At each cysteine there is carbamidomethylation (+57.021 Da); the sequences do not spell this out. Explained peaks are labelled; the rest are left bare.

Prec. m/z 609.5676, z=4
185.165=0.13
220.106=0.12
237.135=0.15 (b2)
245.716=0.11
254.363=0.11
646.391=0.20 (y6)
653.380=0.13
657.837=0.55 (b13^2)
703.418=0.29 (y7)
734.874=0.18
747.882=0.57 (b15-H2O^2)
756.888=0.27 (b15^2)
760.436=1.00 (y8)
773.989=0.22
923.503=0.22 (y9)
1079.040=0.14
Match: VHMSAIGHPLVGDPTYGGSSALLR (prob. 90%)
Elemental formula: C107H171N31O32S
Error: -0.6 ppm
Share of listed intensity explained: 74%
Species: Ferrimicrobium acidiphilum
Neutral mass: 2434.241 Da
Stretches of unproven order: V1-H2, M3-D13, P14-T15, S19-R24

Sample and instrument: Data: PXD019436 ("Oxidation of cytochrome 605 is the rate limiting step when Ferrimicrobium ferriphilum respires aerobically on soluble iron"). Species sampled: Ferrimicrobium acidiphilum DSM 19497. Sample conditions: strain: DSM 19497; material: cells. For digestion, trypsin was used. Instrument: Orbitrap Fusion; fragmentation: HCD.